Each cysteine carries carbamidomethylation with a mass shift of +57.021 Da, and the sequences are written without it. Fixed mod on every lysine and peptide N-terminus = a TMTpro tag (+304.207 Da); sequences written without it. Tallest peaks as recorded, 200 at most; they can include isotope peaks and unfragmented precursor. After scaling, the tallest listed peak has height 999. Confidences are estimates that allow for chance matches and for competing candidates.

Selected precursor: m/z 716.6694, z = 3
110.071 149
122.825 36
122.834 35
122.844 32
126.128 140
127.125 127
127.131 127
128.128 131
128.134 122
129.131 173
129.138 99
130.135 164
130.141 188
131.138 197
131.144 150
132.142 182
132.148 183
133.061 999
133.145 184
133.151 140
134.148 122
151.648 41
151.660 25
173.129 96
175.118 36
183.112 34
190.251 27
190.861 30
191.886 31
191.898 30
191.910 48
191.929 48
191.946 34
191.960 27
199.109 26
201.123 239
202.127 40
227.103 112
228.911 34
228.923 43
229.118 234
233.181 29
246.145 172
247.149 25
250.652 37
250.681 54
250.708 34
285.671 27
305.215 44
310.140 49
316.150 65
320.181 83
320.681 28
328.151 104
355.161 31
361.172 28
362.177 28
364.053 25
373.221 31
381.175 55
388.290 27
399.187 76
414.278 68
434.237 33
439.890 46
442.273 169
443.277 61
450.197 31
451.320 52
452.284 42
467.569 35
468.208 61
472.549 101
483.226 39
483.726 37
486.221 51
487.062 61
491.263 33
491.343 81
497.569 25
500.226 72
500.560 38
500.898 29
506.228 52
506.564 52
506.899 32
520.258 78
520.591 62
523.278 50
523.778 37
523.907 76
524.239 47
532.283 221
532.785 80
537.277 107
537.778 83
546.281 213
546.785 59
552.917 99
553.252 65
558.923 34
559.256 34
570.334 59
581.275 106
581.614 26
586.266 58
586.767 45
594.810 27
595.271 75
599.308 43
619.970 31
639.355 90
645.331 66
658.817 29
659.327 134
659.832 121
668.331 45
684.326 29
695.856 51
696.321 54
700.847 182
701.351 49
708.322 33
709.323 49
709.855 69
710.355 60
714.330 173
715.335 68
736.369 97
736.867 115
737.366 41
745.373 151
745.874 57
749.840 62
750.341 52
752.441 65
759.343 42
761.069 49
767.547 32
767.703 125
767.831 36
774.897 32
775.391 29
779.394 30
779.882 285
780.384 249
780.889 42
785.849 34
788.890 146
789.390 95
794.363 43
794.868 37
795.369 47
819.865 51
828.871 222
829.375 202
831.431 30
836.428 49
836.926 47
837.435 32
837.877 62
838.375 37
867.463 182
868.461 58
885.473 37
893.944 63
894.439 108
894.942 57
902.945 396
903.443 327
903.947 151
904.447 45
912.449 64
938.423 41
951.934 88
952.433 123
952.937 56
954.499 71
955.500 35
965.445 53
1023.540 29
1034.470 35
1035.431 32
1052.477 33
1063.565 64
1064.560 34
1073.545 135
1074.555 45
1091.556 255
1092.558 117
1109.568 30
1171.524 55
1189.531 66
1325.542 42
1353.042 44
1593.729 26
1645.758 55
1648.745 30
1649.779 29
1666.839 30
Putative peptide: HQS[+79.9663]LDSHPETASIDLN (confidence 99%)
Modifications: phosphorylation on S3; Chemical formula: C81[13C]7H140N23[15N]2O35P; Theoretical neutral mass: 2146.9857 Da; Intensity explained: 56%; Bond coverage: 10 of 15; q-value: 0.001; From protein: Rho guanine nucleotide exchange factor TIAM2 (Tiam2, Q6ZPF3); Protein's organism: Mus musculus; Neutral mass: 2146.986 Da; Peptide ends: one end was not made by the enzyme
Peaks accounted for: 110.071 immonium H, 126.128 reporter ion, 127.125 reporter ion, 127.131 reporter ion, 128.128 reporter ion, 128.134 reporter ion, 129.131 reporter ion, 129.138 reporter ion, 130.135 reporter ion, 130.141 reporter ion, 131.138 reporter ion, 131.144 reporter ion, 132.142 reporter ion, 132.148 reporter ion, 133.145 reporter ion, 133.151 reporter ion, 134.148 reporter ion, 173.129 int SI-CO, 183.112 int SI-H2O, 199.109 int PE-CO, 201.123 int SI, 202.127 int SI M+1, 227.103 int PE, 229.118 y2-NH3, 246.145 y2, 247.149 y2 M+1, 285.671 b2²⁺, 305.215 tag ion, 310.140 int PET-H2O, 316.150 int LDS, 320.181 b3-H3PO4²⁺, 320.681 b3-H3PO4²⁺ M+1, 328.151 int PET, 361.172 y3, 399.187 int PETA, 414.278 a1, 434.237 b5-H3PO4²⁺, 442.273 b1, 443.277 b1 M+1, 483.226 b5²⁺, 483.726 b5²⁺ M+1, 486.221 int PETAS, 546.281 b7-H3PO4²⁺, 546.785 b7-H3PO4²⁺ M+1, 570.334 b2, 586.266 b7-H2O²⁺, 586.767 b7-H2O²⁺ M+1, 594.810 b8-H3PO4²⁺, 595.271 b7²⁺, 599.308 int PETASI, 639.355 b3-H3PO4, 659.327 b9-H3PO4²⁺, 659.832 b9-H3PO4²⁺ M+1, 708.322 b9²⁺, 709.855 b10-H3PO4²⁺, 710.355 b10-H3PO4²⁺ M+1, 745.373 b11-H3PO4²⁺, 745.874 b11-H3PO4²⁺ M+1, 749.840 b10-H2O²⁺, 750.341 b10-H2O²⁺ M+1, 752.441 b4-H3PO4, 785.849 b11-NH3²⁺, 788.890 b12-H3PO4²⁺, 789.390 b12-H3PO4²⁺ M+1, 794.363 b11²⁺, 794.868 b11²⁺ M+1, 795.369 b11²⁺ M+2, 828.871 b12-H2O²⁺, 829.375 b12-H2O²⁺ M+1, 837.877 b12²⁺, 838.375 b12²⁺ M+1, 867.463 b5-H3PO4, 868.461 b5-H3PO4 M+1, 902.945 b14-H3PO4²⁺, 903.443 b14-H3PO4²⁺ M+1, 903.947 b14-H3PO4²⁺ M+2, 904.447 b14-H3PO4²⁺ M+3, 951.934 b14²⁺, 952.433 b14²⁺ M+1, 952.937 b14²⁺ M+2, 954.499 b6-H3PO4, 955.500 b6-H3PO4 M+1, 965.445 b5, 1034.470 b6-H2O, 1052.477 b6, 1091.556 b7-H3PO4, 1092.558 b7-H3PO4 M+1, 1171.524 b7-H2O, 1189.531 b7

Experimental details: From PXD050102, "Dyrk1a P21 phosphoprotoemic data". Organism: Mus musculus. Conditions of this sample: material: whole brain; time: postnatal day 21; extract: phosphopeptide immunoaffinity enrichment. The proteins were cleaved with trypsin. The peptide ions were fragmented by HCD; the mass spectrometer was Orbitrap Fusion.